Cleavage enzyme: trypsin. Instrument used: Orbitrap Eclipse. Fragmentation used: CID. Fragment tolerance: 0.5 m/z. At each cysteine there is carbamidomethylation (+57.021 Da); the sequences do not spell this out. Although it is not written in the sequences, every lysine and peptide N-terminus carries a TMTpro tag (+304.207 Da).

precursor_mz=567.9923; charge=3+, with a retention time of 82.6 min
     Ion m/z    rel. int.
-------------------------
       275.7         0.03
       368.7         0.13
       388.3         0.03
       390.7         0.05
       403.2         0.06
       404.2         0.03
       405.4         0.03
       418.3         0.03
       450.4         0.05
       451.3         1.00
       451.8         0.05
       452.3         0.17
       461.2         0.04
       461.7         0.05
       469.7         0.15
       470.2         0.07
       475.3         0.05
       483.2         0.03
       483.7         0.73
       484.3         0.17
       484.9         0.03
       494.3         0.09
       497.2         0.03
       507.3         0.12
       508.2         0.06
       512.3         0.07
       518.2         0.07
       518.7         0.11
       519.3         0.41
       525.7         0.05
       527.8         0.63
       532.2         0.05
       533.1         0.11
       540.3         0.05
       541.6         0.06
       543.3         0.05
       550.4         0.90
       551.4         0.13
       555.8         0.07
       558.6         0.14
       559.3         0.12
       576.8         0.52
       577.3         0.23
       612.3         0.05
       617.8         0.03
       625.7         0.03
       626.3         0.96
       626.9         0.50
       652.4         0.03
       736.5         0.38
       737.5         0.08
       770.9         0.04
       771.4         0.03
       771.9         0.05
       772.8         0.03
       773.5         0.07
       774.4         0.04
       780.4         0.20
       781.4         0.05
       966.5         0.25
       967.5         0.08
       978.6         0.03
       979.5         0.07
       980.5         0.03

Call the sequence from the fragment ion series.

The precursor has m/z 567.9923 and charge 3+, which gives a neutral mass of 1700.955 Da.

With water plus a proton (19.018) as the starting point, the y ladder from the C-terminus reads:
y1 451.3: +432.3 = K(+304.21)
y2 550.4: +99.1 = V
y3 736.5: +186.1 = W
Taking the last y ion from MH+ leaves 965.5 = an unresolved gap

b series read N-terminus first; origin at a proton (1.007):
b1 418.3: +417.3 = L/I with the terminal +304.21
b3 652.4: +234.1 = a mass that would fit A + Y, or F + S, or H + P, or M(+15.99) + S
b4 780.4: +128.0 = Q
b5 966.5: +186.1 = W
Subtract the last b ion from the whole peptide (MH+, less water): 717.5 = an unresolved gap

Reading, N- to C-terminus: L[234.1]QWWVK (unresolved stretches are given as masses). Leu and Ile weigh the same, so both are written L.

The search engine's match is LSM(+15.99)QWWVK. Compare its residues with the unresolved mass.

234.1: SM(+15.99), 234.067 by calculation
Whole peptide: calculated 1700.957 Da, measured 1700.955.

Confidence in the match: 0.99
Peaks accounted for: {"y3^2+": 368.7, "b4^2+": 390.7, "b1": 418.3, "y1": 451.3, "b5^2+": 483.7, "y2": 550.4, "y2 isotope": 551.4, "b6^2+": 576.8, "b7^2+": 626.3, "b3": 652.4, "y3": 736.5, "y3 isotope": 737.5, "b4": 780.4, "b4 isotope": 781.4, "b5": 966.5, "b5 isotope": 967.5}